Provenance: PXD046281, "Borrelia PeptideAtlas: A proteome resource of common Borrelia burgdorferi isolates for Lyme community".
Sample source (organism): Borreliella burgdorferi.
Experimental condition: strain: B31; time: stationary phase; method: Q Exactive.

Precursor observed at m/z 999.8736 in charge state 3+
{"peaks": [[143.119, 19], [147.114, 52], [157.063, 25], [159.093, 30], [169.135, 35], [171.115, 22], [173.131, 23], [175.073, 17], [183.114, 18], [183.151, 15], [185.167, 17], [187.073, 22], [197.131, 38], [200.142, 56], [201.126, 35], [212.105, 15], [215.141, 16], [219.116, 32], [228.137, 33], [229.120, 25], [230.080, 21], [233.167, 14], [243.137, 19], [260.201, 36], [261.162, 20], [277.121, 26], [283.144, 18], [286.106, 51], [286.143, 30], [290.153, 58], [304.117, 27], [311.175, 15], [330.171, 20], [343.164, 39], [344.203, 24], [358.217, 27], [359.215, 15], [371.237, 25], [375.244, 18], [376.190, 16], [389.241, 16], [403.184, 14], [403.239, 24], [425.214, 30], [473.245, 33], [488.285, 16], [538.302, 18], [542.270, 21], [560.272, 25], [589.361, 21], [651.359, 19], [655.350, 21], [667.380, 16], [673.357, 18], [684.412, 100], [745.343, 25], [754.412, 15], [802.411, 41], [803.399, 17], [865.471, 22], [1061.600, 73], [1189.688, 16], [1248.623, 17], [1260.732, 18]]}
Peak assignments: nothing assigned
Proposed sequence: not identified
Observed mass: 2996.599 Da